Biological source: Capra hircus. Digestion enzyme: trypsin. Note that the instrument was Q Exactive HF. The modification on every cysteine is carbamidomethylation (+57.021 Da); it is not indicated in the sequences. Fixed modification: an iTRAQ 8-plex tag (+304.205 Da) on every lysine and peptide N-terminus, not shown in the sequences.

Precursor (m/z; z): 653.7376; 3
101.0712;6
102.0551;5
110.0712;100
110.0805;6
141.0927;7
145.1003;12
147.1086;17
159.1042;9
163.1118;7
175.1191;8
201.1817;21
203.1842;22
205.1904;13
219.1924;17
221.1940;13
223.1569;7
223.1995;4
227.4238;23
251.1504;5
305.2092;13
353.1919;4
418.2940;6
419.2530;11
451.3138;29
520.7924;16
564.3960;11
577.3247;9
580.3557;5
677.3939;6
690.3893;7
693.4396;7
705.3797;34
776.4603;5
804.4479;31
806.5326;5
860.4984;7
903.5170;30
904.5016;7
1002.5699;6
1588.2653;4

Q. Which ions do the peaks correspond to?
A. 451.31: y1 +K, 580.36: y2 +E, 693.44: y3 +L, 806.53: y4 +L, 419.25: b1 +N, 577.32: b3 +TG, 705.38: b4 +Q, 804.45: b5 +V, 903.52: b6 +V, 520.79: b7++ +H, 251.15: internal-HL, 101.07: immonium Q, 102.06: immonium E, 110.07: immonium H, 305.21: cleaved tag

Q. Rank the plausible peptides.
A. NTGQVVHLLLEK - highly likely, 90%

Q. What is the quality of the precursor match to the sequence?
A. We calculate m/z 653.7331, so the error is +6.9 ppm.

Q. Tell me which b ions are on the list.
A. b1, b3, b4, b5, b6 and b7.

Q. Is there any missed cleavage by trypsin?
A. There are none.

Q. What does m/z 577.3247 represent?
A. Peak at m/z 577.3247, assigned b3: the first 3 residues (NTG), charge 1+.